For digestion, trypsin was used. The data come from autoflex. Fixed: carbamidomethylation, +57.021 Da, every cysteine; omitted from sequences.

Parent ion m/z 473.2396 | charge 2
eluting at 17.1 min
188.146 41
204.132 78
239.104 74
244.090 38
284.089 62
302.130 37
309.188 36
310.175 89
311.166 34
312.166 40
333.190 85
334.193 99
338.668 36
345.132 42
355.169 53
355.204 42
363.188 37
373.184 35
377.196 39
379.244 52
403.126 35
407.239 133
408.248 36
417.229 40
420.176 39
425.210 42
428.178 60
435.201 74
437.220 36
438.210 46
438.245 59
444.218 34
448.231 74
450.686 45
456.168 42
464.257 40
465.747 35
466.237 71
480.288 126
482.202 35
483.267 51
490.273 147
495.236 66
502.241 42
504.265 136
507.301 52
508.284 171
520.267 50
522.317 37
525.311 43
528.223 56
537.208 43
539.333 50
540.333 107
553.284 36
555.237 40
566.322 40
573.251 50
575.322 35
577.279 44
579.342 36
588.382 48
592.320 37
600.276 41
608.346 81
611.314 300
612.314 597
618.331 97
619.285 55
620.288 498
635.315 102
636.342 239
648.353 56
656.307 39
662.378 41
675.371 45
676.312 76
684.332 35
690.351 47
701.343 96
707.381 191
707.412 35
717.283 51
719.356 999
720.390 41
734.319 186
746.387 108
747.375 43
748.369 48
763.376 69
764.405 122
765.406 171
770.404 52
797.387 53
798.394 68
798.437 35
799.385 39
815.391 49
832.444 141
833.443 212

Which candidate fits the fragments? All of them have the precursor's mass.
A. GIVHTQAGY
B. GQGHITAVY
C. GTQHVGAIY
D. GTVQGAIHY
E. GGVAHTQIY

A, that is, GIVHTQAGY. The b and y ion matches total 7 for A, 2 for B, 1 for C, 1 for D and 1 for E.

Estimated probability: 99%
Fragment assignments:
mz,ion
239.104,y2
379.244,a4
407.239,b4
490.273,b5-H2O
508.284,b5
608.346,a6
618.331,b6-H2O
636.342,b6
676.312,y6
690.351,b7-NH3
707.381,b7
746.387,b8-H2O
747.375,b8-NH3
764.405,b8